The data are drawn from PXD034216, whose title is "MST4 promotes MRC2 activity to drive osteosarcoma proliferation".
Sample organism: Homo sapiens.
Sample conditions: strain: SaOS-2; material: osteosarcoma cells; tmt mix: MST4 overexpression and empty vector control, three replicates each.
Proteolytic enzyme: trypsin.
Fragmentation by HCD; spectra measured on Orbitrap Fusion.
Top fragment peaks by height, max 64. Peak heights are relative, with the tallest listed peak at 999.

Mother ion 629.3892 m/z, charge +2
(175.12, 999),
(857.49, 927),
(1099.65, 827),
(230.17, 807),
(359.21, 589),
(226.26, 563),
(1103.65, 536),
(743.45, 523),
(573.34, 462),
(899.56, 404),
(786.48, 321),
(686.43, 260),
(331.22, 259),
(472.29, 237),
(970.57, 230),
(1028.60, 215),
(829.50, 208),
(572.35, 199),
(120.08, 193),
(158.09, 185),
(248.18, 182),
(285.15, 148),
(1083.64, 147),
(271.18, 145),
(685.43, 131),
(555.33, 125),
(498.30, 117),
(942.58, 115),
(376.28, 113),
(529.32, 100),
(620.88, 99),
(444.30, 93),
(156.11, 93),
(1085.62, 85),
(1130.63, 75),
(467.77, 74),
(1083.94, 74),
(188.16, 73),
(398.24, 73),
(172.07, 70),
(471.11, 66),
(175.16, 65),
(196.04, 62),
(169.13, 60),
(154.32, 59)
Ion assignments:
- 175.12: y1
- 572.35: y5
- 685.43: y6
- 786.48: y7
- 899.56: y8
- 359.21: b1
- 472.29: b2
- 573.34: b3
- 686.43: b4
- 743.45: b5
- 857.49: b6
- 970.57: b7
- 158.09: y1-NH3
- 271.18: y2-NH3
- 498.30: y4-NH3
- 555.33: b3-H2O
- 331.22: a1
- 444.30: a2
- 829.50: a6
- 942.58: a7
- 620.88: precursor-NH3(2+)
- 172.07: internal-GN
- 285.15: internal-LGN
- 398.24: internal-LGNL
- 230.17: whole tag
First choice: [TMT6plex]-ELTLGNLLR, probability 99%
Theoretical neutral mass: 1256.7655 Da
Intensity explained: 68%
Observed mass: 1256.764 Da
Residues the ladder does not order: none